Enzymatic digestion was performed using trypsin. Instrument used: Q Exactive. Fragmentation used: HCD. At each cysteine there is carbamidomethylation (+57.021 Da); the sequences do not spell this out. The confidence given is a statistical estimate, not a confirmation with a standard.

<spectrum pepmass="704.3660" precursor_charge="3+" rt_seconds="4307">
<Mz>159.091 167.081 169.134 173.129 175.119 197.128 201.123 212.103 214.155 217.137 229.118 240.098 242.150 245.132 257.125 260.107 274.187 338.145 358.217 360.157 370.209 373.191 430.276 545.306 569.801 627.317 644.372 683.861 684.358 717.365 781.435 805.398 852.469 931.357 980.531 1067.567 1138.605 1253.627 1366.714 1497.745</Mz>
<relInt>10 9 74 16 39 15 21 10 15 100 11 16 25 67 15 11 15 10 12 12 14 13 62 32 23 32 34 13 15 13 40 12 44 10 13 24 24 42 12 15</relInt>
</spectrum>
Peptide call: LMLQQMIDASQAHVN[+0.9840]GVVR
Estimated probability: 99%
Close rivals: none found
Modifications: deamidation on N15
Monoisotopic mass: 2110.0663 Da
Precursor error: +4.7 ppm
Intensity explained: 80%
Bond coverage: 15 of 18
Order taken from the database: L1-M2, G16-V17
Labelled peaks: 175.119 y1; 201.123 int ID-CO; 214.155 int LQ-CO; 217.137 a2; 229.118 int ID; 242.150 int LQ; 245.132 b2; 257.125 int QQ; 260.107 int QM; 274.187 y2; 358.217 b3; 360.157 int MID; 370.209 int LQQ; 373.191 int MLQ; 430.276 y4; 545.306 y5; 569.801 y11^2; 627.317 y12^2; 644.372 y6; 683.861 y13^2; 684.358 y13^2 iso1; 781.435 y7; 852.469 y8; 980.531 y9; 1067.567 y10; 1138.605 y11; 1253.627 y12; 1366.714 y13; 1497.745 y14